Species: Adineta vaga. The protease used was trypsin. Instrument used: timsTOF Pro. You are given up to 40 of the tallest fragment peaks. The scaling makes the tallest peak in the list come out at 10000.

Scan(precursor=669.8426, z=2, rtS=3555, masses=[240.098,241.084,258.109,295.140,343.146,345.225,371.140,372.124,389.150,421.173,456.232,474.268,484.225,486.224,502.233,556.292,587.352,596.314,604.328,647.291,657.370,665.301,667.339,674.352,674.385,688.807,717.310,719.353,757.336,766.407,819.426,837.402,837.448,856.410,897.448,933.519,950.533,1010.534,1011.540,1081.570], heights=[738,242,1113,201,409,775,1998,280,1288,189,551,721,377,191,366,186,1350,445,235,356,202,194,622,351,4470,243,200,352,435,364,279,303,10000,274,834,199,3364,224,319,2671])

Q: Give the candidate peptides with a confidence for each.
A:
- EQMIYSIEGLR | 99%

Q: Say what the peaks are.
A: b(2)-18 at 240.098, b(2)-17 at 241.084, b(2) at 258.109, y(3) at 345.225, b(3)-18 at 371.140, b(3)-17 at 372.124, b(3) at 389.150, y(4) at 474.268, b(4)-18 at 484.225, b(4) at 502.233, y(5) at 587.352, y(10)-18^2+ at 596.314, b(5)-18 at 647.291, b(5) at 665.301, y(6) at 674.385, y(7) at 837.448, y(8) at 950.533, y(9) at 1081.570
Probable second peptide in the scan: GAAGALMVYDITR/2 at m/z 669.35, with y(5) at 667.339, y(6) at 766.407, y(7) at 897.448, y(8) at 1010.534